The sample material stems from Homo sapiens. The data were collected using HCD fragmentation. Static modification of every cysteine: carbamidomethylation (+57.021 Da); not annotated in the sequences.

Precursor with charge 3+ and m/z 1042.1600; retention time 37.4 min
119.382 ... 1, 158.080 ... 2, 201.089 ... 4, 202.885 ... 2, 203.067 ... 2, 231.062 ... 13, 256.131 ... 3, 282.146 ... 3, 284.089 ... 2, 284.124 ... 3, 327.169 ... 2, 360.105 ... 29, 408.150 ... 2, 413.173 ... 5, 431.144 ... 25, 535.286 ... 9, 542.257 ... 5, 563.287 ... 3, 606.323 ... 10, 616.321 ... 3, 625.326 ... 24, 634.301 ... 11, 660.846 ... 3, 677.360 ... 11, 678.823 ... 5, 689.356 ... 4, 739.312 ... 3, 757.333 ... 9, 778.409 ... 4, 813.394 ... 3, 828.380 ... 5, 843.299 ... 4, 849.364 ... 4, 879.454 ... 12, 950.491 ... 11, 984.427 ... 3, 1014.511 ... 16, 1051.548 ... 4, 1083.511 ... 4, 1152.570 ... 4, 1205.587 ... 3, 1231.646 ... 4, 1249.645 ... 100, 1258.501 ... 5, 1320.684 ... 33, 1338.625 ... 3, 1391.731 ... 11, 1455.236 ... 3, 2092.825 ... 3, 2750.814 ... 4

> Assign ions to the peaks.
| m/z | ion |
|---|---|
| 535.286 | y_5 |
| 606.323 | y_6 +A |
| 677.360 | y_7 +A |
| 778.409 | y_8 +T |
| 879.454 | y_9 +T |
| 950.491 | y_10 +A |
| 1051.548 | y_11 +T |
| 1249.645 | y_13 +PT |
| 625.326 | y_13(2+) |
| 1320.684 | y_14 +A |
| 660.846 | y_14(2+) |
| 1391.731 | y_15 +A |
| 231.062 | b_2 +DD |
| 360.105 | b_3 +E |
| 431.144 | b_4 +A |
| 843.299 | b_8 |
| 1258.501 | b_13 |
| 1231.646 | y_13-18 |
| 616.321 | y_13-18(2+) |
| 203.067 | a_2 |
| 201.089 | int(EA) |
| 284.124 | int(APD) |

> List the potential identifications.
DDEAPDAETTAAATTATTAAPTTATTAASTTAR (near certain, 99%)

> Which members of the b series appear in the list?
b2, b3, b4, b8 and b13.